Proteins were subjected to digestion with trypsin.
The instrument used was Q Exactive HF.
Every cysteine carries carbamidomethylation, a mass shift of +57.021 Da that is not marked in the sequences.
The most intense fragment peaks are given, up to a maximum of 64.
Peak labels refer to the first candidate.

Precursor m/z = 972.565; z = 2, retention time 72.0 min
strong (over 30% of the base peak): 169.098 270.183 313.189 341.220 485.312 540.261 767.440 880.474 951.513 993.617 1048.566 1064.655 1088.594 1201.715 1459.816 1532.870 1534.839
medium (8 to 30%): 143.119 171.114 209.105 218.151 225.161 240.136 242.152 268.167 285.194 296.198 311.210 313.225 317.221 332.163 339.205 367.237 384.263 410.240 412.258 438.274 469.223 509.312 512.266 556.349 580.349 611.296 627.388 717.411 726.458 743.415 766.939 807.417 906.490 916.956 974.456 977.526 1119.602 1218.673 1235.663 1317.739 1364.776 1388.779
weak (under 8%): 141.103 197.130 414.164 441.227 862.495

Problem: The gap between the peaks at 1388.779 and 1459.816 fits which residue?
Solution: Gap: 71.037 | Match: alanine (A) | Residue mass: 71.037

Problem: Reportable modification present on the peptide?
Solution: None.

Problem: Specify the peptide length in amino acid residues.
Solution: Residue count: 21.

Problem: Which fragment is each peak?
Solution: 141.103 (internal AP-CO), 143.119 (a2), 169.098 (internal AP), 171.114 (b2), 209.105 (internal HA), 218.151 (y2), 240.136 (internal AAP), 242.152 (internal VAA), 268.167 (internal PAV), 270.183 (b3), 313.225 (a4), 317.221 (y3), 332.163 (internal PAY), 339.205 (internal VAAP), 341.220 (b4), 367.237 (internal PAVV), 384.263 (a5), 412.258 (b5), 438.274 (internal PAVVA), 469.223 (internal PAYH), 485.312 (y5), 509.312 (b6), 540.261 (internal PAYHA), 556.349 (y6), 580.349 (b7), 627.388 (y7), 726.458 (y8), 743.415 (b8), 766.939 (y16²⁺), 767.440 (y16²⁺ M+1), 880.474 (b9), 951.513 (b10), 993.617 (y11), 1048.566 (b11), 1064.655 (y12), 1119.602 (b12), 1201.715 (y13), 1218.673 (b13), 1317.739 (b14), 1364.776 (y14), 1388.779 (b15), 1459.816 (b16), 1532.870 (y16)

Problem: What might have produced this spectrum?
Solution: AVVAAPAYHAPAVVAAPAVAK - secure

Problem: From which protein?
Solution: Cuticle protein, putative (IscW_ISCW016307, B7P5Q2, Ixodes scapularis), residues 89 to 109.

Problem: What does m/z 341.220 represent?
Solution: The peak at m/z 341.220 comes from b4, that is, the first 4 residues (AVVA), charge 1+.